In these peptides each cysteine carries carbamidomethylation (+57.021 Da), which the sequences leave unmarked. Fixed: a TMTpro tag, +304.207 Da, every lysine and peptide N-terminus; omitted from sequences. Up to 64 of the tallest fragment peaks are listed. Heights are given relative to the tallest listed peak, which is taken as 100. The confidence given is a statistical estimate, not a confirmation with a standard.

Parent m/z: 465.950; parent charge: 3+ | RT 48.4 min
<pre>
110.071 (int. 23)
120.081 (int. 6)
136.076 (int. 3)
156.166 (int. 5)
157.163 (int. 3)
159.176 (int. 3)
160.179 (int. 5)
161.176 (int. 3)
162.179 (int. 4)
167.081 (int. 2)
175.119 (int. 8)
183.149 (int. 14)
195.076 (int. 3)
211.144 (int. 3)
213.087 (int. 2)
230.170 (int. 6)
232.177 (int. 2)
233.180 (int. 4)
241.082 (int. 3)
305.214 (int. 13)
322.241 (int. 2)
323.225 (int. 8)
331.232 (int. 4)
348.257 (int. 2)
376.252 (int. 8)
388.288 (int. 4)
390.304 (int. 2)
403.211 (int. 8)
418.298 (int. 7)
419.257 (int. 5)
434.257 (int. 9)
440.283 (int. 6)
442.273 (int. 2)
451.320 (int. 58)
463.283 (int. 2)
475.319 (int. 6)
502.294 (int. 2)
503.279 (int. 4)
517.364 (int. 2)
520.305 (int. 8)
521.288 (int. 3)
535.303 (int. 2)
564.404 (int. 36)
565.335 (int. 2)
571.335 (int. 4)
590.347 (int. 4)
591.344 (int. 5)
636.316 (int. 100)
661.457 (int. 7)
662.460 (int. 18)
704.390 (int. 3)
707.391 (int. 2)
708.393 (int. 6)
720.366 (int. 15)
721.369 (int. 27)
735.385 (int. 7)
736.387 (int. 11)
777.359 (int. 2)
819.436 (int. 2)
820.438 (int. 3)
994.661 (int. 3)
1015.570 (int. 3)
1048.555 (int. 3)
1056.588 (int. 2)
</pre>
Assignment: ESDVPLK
ID confidence: 99%
Lower-ranked matches: n/a
Modified residues: only the fixed ones; Calculated monoisotopic mass: 1394.8266 Da; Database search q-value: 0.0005; Source protein: Myeloid-derived growth factor (Mydgf, A0A8I5ZTQ0); Protein positions: 124-130; Neutral mass: 1394.828 Da; Order not shown by the fragments: none
Fragment matches: 451.320 [y1 +K] | 564.404 [y2 +L] | 661.457 [y3 +P] | 331.232 [y3 2+] | 434.257 [b1 +E] | 521.288 [b2 +S] | 636.316 [b3 +D] | 735.385 [b4 +V] | 503.279 [b2-H2O] | 707.391 [a4] | 183.149 [internal PL-CO] | 211.144 [internal PL] | 305.214 [intact tag]

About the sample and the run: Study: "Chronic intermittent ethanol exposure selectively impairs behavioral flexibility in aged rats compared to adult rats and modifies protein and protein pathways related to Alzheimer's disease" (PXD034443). The analysed material came from Rattus norvegicus. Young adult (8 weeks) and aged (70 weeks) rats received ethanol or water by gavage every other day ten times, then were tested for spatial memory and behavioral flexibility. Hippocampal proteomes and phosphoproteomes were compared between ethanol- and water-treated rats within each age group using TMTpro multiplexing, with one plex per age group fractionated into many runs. Sample conditions: material: hippocampus; time: aged (70 weeks old at start); tmt mix: ethanol gavage and water gavage rats; fraction: 20. Protein cleavage by trypsin. Mass spectrometer: Q Exactive HF.